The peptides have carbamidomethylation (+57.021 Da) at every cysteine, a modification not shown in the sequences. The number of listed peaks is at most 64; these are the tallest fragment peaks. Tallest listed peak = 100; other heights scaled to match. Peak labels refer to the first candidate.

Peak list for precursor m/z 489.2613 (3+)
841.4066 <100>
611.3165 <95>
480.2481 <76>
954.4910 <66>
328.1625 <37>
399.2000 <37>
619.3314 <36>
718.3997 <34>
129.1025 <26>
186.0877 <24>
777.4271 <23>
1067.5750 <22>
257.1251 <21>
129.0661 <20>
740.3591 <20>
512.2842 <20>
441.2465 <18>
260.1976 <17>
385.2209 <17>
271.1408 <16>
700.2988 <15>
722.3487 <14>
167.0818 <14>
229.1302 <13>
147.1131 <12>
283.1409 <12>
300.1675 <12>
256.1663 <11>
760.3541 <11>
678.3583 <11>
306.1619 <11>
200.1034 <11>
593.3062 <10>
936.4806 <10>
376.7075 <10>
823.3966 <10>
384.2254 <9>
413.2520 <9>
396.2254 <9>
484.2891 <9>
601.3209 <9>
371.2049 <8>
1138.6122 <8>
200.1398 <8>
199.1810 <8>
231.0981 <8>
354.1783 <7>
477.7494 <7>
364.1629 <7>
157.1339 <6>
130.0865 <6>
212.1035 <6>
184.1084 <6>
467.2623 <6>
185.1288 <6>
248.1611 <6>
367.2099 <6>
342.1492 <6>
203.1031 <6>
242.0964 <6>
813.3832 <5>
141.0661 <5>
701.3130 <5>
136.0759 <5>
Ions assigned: [(147.1131, "y1"), (248.1611, "y2"), (385.2209, "y3"), (611.3165, "y5"), (306.1619, "y5^2"), (740.3591, "y6"), (841.4066, "y7"), (954.4910, "y8"), (477.7494, "y8^2"), (1067.5750, "y9"), (1138.6122, "y10"), (129.0661, "b2"), (186.0877, "b3"), (257.1251, "b4"), (328.1625, "b5"), (399.2000, "b6"), (512.2842, "b7"), (129.1025, "y1-H2O"), (130.0865, "y1-NH3"), (367.2099, "y3-H2O"), (184.1084, "y3-H2O^2"), (593.3062, "y5-H2O"), (722.3487, "y6-H2O"), (823.3966, "y7-H2O"), (936.4806, "y8-H2O"), (229.1302, "a4"), (300.1675, "a5"), (371.2049, "a6"), (484.2891, "a7"), (157.1339, "internal AI-CO"), (185.1288, "internal AI"), (200.1034, "internal GAA"), (203.1031, "internal TE-CO"), (231.0981, "internal TE"), (256.1663, "internal AAI"), (271.1408, "internal GAAA"), (364.1629, "internal PEH")]
Proposed peptides: {"AGGAAAIITEPEHTK": "very high"}
Molecular formula: C63H104N18O22
Mass error: +3.3 ppm
Share of listed intensity explained: 66%
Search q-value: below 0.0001
Protein: Protein RCC2 (Rcc2, A0A3L7I8Y1)
Protein positions: 76-90
Organism: Cricetulus griseus
Observed mass: 1464.762 Da

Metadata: The analysed material came from Cricetulus griseus. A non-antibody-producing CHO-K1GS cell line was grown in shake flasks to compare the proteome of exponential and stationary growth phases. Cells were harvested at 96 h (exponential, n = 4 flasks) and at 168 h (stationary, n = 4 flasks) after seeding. The sample: strain: CHO-K1GS (non-antibody producing); material: cell pellet; medium: CD FortiCHO with 4 mM L-glutamine; treatment: cycloheximide before harvest; dose: 100 µg/ml for 5 min; time: 96 h (exponential phase). The proteins had been digested by trypsin. MS2 spectra: HCD, acquired on Orbitrap Eclipse.